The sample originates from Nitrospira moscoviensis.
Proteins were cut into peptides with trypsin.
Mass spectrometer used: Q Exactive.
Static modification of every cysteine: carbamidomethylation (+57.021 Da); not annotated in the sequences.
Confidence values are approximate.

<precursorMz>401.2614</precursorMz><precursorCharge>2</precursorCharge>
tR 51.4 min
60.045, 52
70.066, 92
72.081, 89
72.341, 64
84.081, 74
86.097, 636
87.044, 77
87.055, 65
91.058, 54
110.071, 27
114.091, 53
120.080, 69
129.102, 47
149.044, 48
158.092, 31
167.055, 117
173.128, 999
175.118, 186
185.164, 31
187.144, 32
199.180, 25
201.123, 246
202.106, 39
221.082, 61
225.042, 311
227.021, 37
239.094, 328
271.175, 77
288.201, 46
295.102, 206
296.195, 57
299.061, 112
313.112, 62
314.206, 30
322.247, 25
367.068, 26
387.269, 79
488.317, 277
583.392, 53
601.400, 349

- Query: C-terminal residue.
  Arginine, written R.

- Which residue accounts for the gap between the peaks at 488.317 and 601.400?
  A gap of 113.083 fits leucine or isoleucine (L/I), residue mass 113.084.

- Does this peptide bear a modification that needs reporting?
  No.

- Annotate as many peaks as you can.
  175.118 [y1] | 288.201 [y2] | 387.269 [y3] | 488.317 [y4] | 601.400 [y5] | 201.123 [b2] | 314.206 [b3] | 158.092 [y1-NH3] | 271.175 [y2-NH3] | 583.392 [y5-H2O] | 296.195 [b3-H2O] | 60.045 [a1] | 173.128 [a2] | 72.081 [imm(V)] | 86.097 [imm(L/I)]

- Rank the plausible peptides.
  SLLTVLR
Confidence: 0.99

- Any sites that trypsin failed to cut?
  Zero missed sites.